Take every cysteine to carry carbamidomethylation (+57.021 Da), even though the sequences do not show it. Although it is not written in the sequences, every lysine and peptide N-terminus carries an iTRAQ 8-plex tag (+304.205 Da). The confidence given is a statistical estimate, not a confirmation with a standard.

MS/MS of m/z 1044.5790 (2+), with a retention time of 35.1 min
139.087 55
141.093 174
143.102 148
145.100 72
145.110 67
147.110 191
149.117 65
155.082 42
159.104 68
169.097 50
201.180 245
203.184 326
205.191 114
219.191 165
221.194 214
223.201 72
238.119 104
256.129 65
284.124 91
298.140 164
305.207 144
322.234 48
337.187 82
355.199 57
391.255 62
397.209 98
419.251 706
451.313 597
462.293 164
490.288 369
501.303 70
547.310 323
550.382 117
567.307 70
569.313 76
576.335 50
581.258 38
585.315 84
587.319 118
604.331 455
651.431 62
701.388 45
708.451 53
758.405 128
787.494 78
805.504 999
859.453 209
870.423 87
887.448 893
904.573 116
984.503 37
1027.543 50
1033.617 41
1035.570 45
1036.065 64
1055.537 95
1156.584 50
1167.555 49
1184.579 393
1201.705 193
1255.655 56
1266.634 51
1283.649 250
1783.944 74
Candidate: NAGGPGEPAEVPGTVK 99%
Formula: C77[13C]14H150N24[15N]2O29 | Error: -1.8 ppm | Backbone bonds with an ion: 15 of 15 | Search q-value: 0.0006 | Precursor neutral mass: 2087.143 Da | Termini: one end was not made by the enzyme | Residues whose order the peaks leave open: none
Marked peaks:
  155.08 internal GP
  169.10 internal PA
  238.12 internal PGT-H2O
  256.13 internal PGT
  284.12 internal PGE
  298.14 internal EPA
  355.20 internal VPGT
  391.26 a1+
  397.21 internal PAEV
  419.25 b1+
  451.31 y1+
  462.29 a2+
  490.29 b2+
  547.31 b3+
  550.38 y2+
  576.34 a4+
  604.33 b4+
  651.43 y3+
  701.39 b5+
  708.45 y4+
  758.41 b6+
  787.49 y5-H2O+
  805.50 y5+
  859.45 a7+
  870.42 b7-NH3+
  887.45 b7+
  904.57 y6+
  984.50 b8+
  1027.54 a9+
  1033.62 y7+
  1035.57 p-H2O++
  1036.07 p-NH3++
  1055.54 b9+
  1156.58 a10+
  1167.56 b10-NH3+
  1184.58 b10+
  1201.71 y9+
  1255.66 a11+
  1266.63 b11-NH3+
  1283.65 b11+

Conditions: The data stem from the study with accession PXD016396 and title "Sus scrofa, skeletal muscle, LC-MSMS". The sample is from Sus scrofa domesticus. Conditions of this sample: run type: fraction series; strain: Duroc x Landrace x Large White crossbred; material: longissimus dorsi skeletal muscle; multiplexed diets: control (1.31% lysine), lysine deficiency (0.83% lysine), lysine rescue, pooled reference; fraction: 8. The protease used was trypsin. Spectra from Orbitrap Fusion, fragmentation method HCD.